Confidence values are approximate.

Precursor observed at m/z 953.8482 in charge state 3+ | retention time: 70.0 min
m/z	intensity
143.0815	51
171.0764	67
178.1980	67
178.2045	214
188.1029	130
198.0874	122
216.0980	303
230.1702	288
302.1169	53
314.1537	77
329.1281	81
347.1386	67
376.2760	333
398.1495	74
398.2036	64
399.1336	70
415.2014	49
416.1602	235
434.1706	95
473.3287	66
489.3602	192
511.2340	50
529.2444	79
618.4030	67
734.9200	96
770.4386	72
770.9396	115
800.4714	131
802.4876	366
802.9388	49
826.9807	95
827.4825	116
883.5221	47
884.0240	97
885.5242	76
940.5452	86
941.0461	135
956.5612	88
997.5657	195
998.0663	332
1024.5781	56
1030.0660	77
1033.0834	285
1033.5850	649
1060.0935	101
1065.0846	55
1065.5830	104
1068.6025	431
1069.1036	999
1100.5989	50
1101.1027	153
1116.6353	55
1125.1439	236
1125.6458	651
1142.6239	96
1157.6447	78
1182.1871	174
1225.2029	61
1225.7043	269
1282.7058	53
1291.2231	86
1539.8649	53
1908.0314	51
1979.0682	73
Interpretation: NTMSLLAANNLLAGLRGEAM(ox)PSELK(tmt)
Certainty: very likely, 90%
Close rivals: nothing close
Chemical formula: C119[13C]4H212N33[15N]O39S2; Theoretical neutral mass: 2858.5197 Da; Precursor error: +1.1 ppm; From protein: Glyoxylate reductase/hydroxypyruvate reductase (Grhpr, Q91Z53); Residues: 303-327; Order taken from the database: N1-T2, A8-M20, P21-S22
Interpreted peaks: a2 188.1029, b2-H2O 198.0874, b2 216.0980, whole tag 230.1702, b3-H2O 329.1281, b3 347.1386, y1 376.2760, b4-H2O 416.1602, b4 434.1706, y2 489.3602, b5-H2O 529.2444, y3 618.4030, y5 802.4876, y6-CH4SO 885.5242, y7-CH4SO 956.5612, y18-CH4SO^2 1033.0834, y18-CH4SO^2 isotope 1033.5850, y18^2 1065.0846, y18^2 isotope 1065.5830, y19-CH4SO^2 1068.6025, y19-CH4SO^2 isotope 1069.1036, y19^2 1100.5989, y9-CH4SO 1142.6239, y13-CH4SO 1539.8649

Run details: The analysed material came from Mus musculus. Sample details: run type: fraction series; material: liver; genotype: Hlcs floxed; time: 24 h fasted; tmt mix: eGFP-injected control and iCre-injected Hlcs liver knockout; fraction: 10. The proteins were cleaved with trypsin. How were the spectra acquired? On Orbitrap Fusion Lumos, using HCD.